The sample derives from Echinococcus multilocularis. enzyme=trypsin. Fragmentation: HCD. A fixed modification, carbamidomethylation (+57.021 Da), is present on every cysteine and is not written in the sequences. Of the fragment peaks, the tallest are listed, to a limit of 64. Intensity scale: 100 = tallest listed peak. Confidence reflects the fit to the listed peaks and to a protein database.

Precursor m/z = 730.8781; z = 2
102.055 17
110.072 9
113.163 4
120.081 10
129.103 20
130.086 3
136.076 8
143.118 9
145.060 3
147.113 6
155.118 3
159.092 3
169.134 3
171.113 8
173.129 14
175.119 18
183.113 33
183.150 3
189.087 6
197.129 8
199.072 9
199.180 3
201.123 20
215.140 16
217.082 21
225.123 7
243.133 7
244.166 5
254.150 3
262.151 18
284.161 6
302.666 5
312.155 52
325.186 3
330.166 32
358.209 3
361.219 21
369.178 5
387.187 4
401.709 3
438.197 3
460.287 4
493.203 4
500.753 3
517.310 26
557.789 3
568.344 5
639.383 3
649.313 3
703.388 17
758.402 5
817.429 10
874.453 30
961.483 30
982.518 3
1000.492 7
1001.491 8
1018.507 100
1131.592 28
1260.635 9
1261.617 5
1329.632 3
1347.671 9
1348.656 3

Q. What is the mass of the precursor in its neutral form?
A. First m/z − 1.00728, then × 2: 1459.742 Da.

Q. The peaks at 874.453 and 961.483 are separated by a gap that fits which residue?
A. Measured gap 87.030 versus residue mass 87.032: a match to serine (S).

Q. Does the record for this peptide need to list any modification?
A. None to report.

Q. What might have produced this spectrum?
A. ISELGSGNWGVVSR [99%]

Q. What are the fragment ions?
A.
- 175.119: y1
- 262.151: y2
- 361.219: y3
- 460.287: y4
- 517.310: y5
- 703.388: y6
- 817.429: y7
- 874.453: y8
- 961.483: y9
- 1018.507: y10
- 1131.592: y11
- 1260.635: y12
- 1347.671: y13
- 201.123: b2
- 330.166: b3
- 1000.492: y10-H2O
- 500.753: y10-H2O^2
- 557.789: y11-NH3^2
- 183.113: b2-H2O
- 312.155: b3-H2O
- 173.129: a2
- 143.118: internal-LG-CO
- 145.060: internal-GS
- 171.113: internal-LG
- 189.087: internal-SE-CO
- 199.072: internal-SE-H2O
- 215.140: internal-EL-CO
- 217.082: internal-SE
- 225.123: internal-EL-H2O
- 243.133: internal-EL
- 387.187: internal-SELG
- 102.055: Imm-E
- 159.092: Imm-W
- 1001.491: y10-H2O isotope

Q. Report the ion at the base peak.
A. The peak at m/z 1018.507 is assigned to y10, which represents the last 10 residues (GSGNWGVVSR), charge 1+.

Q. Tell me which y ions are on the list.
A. y1, y2, y3, y4, y5, y6, y7, y8, y9, y10, y11, y12 and y13.

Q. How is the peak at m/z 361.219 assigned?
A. For m/z 361.219, the assignment is y3: the last 3 residues (VSR), charge 1+.